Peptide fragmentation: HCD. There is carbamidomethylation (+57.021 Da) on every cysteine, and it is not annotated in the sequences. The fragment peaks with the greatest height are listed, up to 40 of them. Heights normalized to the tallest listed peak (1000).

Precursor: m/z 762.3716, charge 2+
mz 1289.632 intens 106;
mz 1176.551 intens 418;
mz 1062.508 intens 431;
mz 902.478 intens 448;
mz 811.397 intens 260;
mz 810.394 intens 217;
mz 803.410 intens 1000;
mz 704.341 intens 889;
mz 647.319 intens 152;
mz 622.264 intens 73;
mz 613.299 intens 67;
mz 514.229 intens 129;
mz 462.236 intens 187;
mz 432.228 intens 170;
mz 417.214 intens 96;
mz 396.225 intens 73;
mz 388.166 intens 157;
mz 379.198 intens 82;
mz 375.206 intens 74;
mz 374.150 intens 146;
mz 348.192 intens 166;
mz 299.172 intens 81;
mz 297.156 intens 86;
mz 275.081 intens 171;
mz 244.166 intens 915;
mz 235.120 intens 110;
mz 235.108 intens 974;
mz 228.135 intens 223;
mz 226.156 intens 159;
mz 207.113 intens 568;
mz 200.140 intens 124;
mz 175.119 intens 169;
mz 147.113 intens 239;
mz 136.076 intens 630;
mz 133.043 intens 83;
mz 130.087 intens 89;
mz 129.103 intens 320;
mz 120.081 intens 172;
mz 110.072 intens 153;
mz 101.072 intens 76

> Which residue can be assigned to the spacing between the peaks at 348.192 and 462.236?
The two peaks differ by 114.044; this matches asparagine (N), residue mass 114.043.

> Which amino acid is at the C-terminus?
Lysine, symbol K.

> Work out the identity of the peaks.
101.072,imm(Q)
129.103,y1-H2O
130.087,y1-NH3
133.043,imm(C(cam))
136.076,imm(Y)
147.113,y1
200.140,int. LN-CO
207.113,a2
226.156,y2-H2O
228.135,int. LN
235.108,b2
244.166,y2
275.081,int. NC
299.172,int. ALN
348.192,b3
374.150,int. NCV
375.206,y3
388.166,int. LNC
432.228,y4
462.236,b4
622.264,b5
647.319,y6
704.341,y7
803.410,y8
902.478,y9
1062.508,y10
1176.551,y11
1289.632,y12

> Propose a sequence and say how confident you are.
#1 YALNCVVGSQGMPK [confident, 99%]

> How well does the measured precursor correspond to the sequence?
Theoretical m/z 762.3709; mass error +0.9 ppm.